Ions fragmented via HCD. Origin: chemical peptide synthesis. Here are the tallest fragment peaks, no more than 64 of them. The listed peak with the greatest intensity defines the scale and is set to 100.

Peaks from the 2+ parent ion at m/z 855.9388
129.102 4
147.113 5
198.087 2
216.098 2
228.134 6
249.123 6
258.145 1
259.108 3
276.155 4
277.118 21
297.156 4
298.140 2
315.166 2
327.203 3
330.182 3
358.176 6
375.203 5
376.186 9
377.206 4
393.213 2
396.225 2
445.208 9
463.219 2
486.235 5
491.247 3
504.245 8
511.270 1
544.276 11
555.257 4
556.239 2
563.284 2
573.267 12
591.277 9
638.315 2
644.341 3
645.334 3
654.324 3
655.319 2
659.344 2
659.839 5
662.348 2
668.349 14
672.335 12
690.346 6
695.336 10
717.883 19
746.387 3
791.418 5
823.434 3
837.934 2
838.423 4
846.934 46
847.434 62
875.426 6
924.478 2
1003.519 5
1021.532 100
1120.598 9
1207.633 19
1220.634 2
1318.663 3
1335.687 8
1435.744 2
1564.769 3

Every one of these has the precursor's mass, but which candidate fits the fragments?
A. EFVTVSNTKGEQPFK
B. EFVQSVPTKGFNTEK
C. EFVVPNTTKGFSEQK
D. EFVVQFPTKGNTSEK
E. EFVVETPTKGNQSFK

EFVQSVPTKGFNTEK, listed as B. Match counts for b and y ions: 8 for A, 23 for B, 15 for C, 11 for D and 8 for E.

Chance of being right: 99%
What each peak is: 147.113 (y1 +K); 276.155 (y2 +E); 377.206 (y3 +T); 491.247 (y4 +N); 638.315 (y5 +F); 695.336 (y6 +G); 823.434 (y7 +K); 924.478 (y8 +T); 1021.532 (y9 +P); 511.270 (y9²⁺); 1120.598 (y10 +V); 1207.633 (y11 +S); 1335.687 (y12 +Q); 668.349 (y12²⁺); 717.883 (y13²⁺ +V); 791.418 (y14²⁺ +F); 277.118 (b2 +EF); 376.186 (b3 +V); 504.245 (b4 +Q); 591.277 (b5 +S); 690.346 (b6 +V); 1220.634 (b11); 1564.769 (b14 +NTE); 129.102 (y1-H2O); 258.145 (y2-H2O); 1003.519 (y9-H2O); 1318.663 (y12-NH3); 659.344 (y12-H2O²⁺); 659.839 (y12-NH3²⁺); 259.108 (b2-H2O); 358.176 (b3-H2O); 486.235 (b4-H2O); 573.267 (b5-H2O); 672.335 (b6-H2O); 249.123 (a2); 563.284 (a5); 662.348 (a6); 846.934 (prec-H2O²⁺); 198.087 (QS-H2O internal); 216.098 (QS internal); 228.134 (VQ internal); 297.156 (VQS-H2O internal); 315.166 (VQS internal); 327.203 (PTK internal); 375.203 (FVQ internal); 645.334 (PTKGFN internal); 847.434 (prec-H2O²⁺ M+1)